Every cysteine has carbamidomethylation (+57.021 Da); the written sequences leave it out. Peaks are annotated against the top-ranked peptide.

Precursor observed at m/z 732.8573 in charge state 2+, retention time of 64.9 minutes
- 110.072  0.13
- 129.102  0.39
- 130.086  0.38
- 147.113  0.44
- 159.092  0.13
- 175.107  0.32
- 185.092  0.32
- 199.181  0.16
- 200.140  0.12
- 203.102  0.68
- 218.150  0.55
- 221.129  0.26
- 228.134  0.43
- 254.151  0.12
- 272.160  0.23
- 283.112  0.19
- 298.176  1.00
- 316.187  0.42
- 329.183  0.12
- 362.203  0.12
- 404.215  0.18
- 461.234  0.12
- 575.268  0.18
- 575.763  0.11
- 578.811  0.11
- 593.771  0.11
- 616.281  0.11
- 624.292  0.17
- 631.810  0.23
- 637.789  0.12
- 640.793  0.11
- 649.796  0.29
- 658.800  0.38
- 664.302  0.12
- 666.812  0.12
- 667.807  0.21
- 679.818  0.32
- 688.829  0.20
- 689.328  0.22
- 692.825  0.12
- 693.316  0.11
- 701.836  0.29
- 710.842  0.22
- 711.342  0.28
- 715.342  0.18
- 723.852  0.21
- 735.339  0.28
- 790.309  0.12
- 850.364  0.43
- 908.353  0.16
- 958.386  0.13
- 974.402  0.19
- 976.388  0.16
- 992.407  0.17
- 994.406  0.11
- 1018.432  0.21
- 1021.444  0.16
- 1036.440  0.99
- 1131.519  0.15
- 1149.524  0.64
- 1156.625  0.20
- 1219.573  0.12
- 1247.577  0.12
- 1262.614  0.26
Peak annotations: nothing assigned
Likeliest peptide: no reliable match
Precursor neutral mass: 1463.700 Da

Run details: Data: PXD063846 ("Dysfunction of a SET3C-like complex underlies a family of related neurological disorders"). The sample under study is from Mus musculus. Conditions of this sample: strain: Flp-In T-REx 293; material: cells; genotype: TBLR1 knockout; treatment: bait: wild-type TBLR1-mCherry. Protease: trypsin. The fragments were produced by HCD.